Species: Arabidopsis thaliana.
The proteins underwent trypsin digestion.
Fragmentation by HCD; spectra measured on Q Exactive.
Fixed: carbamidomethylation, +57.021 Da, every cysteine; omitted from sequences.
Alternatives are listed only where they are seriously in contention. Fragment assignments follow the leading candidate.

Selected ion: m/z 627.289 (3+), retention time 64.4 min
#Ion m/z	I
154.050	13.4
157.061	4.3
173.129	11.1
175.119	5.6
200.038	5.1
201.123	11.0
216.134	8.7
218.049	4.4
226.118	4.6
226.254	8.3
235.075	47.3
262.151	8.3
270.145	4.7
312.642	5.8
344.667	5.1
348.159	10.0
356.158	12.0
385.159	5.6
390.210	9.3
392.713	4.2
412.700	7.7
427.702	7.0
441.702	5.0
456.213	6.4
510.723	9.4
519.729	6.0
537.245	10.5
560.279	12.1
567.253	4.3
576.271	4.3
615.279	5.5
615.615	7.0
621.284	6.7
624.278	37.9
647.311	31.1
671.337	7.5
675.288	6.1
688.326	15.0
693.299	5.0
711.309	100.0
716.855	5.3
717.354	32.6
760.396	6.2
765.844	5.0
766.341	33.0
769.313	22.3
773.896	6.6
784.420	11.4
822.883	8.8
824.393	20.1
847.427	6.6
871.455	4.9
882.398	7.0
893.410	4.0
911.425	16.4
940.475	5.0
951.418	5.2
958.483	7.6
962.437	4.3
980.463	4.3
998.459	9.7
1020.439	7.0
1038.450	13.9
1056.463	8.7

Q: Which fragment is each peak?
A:
* 175.119 = y1 +R
* 262.151 = y2 +S
* 390.210 = y3 +Q
* 537.245 = y4 +M(ox)
* 624.278 = y5 +S
* 312.642 = y5(2+)
* 711.309 = y6 +S
* 356.158 = y6(2+)
* 824.393 = y7 +L
* 412.700 = y7(2+)
* 911.425 = y8 +S
* 456.213 = y8(2+)
* 998.459 = y9 +S
* 216.134 = b2 +SK
* 567.253 = b5 +S(ph)IA
* 769.313 = b7 +SD
* 385.159 = b7(2+)
* 882.398 = b8 +L
* 441.702 = b8(2+)
* 1056.463 = b10 +SS
* 560.279 = y5-64
* 647.311 = y6-64
* 693.299 = y6-18
* 760.396 = y7-64
* 847.427 = y8-64
* 893.410 = y8-18
* 671.337 = b7-98
* 784.420 = b8-98
* 392.713 = b8-98(2+)
* 871.455 = b9-98
* 951.418 = b9-18
* 958.483 = b10-98
* 1038.450 = b10-18
* 519.729 = b10-18(2+)
* 576.271 = b11-18(2+)
* 621.284 = p-18(3+)
* 173.129 = int(LS-28)
* 201.123 = int(LS)
* 235.075 = int(SM(ox))

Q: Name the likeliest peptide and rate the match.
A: SKS(ph)IASDLSSLSSM(ox)QSR
Reliability: probable, 85%
Competing matches: SKSIAS(ph)DLSSLSSM(ox)QSR, outside chance, 5%; S(ph)KSIASDLSSLSSM(ox)QSR, outside chance, 5%
The fragments leave the site open.